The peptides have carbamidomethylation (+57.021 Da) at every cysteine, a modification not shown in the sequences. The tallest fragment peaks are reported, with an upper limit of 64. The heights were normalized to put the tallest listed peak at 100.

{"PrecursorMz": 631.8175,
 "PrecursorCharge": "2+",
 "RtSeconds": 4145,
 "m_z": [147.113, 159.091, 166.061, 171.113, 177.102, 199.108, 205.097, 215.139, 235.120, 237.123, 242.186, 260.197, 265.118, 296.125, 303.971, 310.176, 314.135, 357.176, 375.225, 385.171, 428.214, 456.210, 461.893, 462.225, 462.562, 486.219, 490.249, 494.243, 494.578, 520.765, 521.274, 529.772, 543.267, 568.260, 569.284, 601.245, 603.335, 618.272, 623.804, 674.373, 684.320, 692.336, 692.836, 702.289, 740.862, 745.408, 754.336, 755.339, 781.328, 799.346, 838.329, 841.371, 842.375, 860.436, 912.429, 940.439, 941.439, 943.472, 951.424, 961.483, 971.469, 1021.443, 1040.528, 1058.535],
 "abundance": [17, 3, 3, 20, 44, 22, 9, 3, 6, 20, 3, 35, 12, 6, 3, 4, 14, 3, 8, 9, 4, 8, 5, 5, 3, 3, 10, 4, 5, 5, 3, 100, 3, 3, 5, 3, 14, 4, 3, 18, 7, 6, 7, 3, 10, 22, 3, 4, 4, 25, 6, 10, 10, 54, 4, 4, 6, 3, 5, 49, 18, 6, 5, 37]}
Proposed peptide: GFPTDAALDDIK (0.99)
Calculated mass: 1261.6190 Da
Precursor error: +1.1 ppm
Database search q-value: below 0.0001
Protein: Lupus La protein homolog (SSB, P10881)
Order not shown by the fragments: G1-F2
Interpreted peaks: 147.113 (y_1); 171.113 (int PT-CO); 177.102 (a_2); 199.108 (int PT); 205.097 (b_2); 242.186 (y_2-H2O); 260.197 (y_2); 296.125 (int PTD-H2O); 314.135 (int PTD); 375.225 (y_3); 385.171 (int PTDA); 456.210 (int PTDAA); 490.249 (y_4); 520.765 (y_10-H2O^2); 529.772 (y_10^2); 603.335 (y_5); 674.373 (y_6); 745.408 (y_7); 860.436 (y_8); 943.472 (y_9-H2O); 961.483 (y_9); 1040.528 (y_10-H2O); 1058.535 (y_10)
Looks chimeric with: GHDLNEDGLVSWEEYK, 3+, precursor 630.96. Ions: 310.176 (y_2); 568.260 (y_4); 754.336 (y_5); 838.329 (b_8); 841.371 (y_6); 940.439 (y_7)

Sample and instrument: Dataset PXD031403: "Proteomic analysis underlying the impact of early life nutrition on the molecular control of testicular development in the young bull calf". This one is from Bos taurus. Sample conditions: material: testes parenchyma. Proteins were digested with trypsin. Tandem mass spectra were obtained on Q Exactive by means of HCD fragmentation.